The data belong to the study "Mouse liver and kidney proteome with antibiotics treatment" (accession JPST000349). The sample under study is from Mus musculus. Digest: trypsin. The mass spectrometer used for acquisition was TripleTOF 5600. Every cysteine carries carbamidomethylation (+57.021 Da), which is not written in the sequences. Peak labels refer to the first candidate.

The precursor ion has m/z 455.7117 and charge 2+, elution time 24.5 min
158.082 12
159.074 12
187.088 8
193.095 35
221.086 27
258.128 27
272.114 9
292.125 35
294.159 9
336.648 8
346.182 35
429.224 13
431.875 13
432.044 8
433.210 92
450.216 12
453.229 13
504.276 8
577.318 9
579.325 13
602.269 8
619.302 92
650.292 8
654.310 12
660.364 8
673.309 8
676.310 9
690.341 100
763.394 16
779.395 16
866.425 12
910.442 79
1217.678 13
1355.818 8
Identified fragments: 346.182 is y4; 433.210 is y5; 619.302 is y6; 690.341 is y7; 292.125 is b3; 602.269 is y6-17; 673.309 is y7-17; 193.095 is a2
Putative peptide: GYAWSGGGR, very strong, 99%
Mods: none
Elemental formula: C40H55N13O12
Theoretical neutral mass: 909.4093 Da
Share of listed intensity explained: 52%
Cleavages seen: 4 of 8